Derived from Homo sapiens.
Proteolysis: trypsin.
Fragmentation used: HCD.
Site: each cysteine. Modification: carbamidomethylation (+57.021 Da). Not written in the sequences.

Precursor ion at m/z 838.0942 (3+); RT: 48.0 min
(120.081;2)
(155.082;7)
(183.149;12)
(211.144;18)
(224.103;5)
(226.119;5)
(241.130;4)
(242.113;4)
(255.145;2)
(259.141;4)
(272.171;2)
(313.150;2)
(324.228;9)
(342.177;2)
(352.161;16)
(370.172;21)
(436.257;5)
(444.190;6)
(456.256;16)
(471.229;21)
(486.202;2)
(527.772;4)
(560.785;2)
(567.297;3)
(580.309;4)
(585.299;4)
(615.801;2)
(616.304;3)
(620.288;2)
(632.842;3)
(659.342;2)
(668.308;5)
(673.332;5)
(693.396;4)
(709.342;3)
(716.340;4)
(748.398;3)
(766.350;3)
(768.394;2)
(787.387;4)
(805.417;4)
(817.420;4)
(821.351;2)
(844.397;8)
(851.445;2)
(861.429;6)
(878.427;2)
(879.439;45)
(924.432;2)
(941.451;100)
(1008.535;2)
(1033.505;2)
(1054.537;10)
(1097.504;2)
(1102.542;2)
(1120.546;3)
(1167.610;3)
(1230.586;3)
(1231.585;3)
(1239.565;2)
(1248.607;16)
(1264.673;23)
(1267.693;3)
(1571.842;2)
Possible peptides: {"MPSQPPAGLPGSQPLLPGAMEPSPR": "almost certain, 98%"}
Calculated mass: 2511.2614 Da; Precursor error: -0.3 ppm; Share of listed intensity explained: 85%; Backbone bonds with an ion: 16 of 24; Protein match: Single-stranded DNA-binding protein 4 (SSBP4, Q9BWG4); Observed mass: 2511.261 Da; Residues whose order the peaks leave open: M1-Q4, P5-A7, P10-G11, P22-S23, P24-R25
Peak assignments: int(PG) (155.082) | int(LP-CO) (183.149) | int(LP) (211.144) | int(PGS-H2O) (224.103) | int(QP) (226.119) | int(PGS) (242.113) | y2-NH3 (255.145) | y2 (272.171) | int(PSQ) (313.150) | int(PLL) (324.228) | y3-NH3 (342.177) | int(PGSQ) (370.172) | int(PPAGL) (436.257) | b4 (444.190) | y4 (456.256) | y9 2+ (471.229) | int(PGAME) (486.202) | y10 2+ (527.772) | int(PGSQPL) (580.309) | y5 (585.299) | b6-H2O (620.288) | y12 2+ (632.842) | b7 (709.342) | y6 (716.340) | b8 (766.350) | y7 (787.387) | y16 2+ (817.420) | y8 (844.397) | a9 (851.445) | b9-H2O (861.429) | b9 (879.439) | y9-NH3 (924.432) | y9 (941.451) | b11 (1033.505) | y10 (1054.537) | b12-H2O (1102.542) | b12 (1120.546) | y11 (1167.610) | b13-H2O (1230.586) | b13-NH3 (1231.585) | b13 (1248.607) | y12 (1264.673) | b16 (1571.842)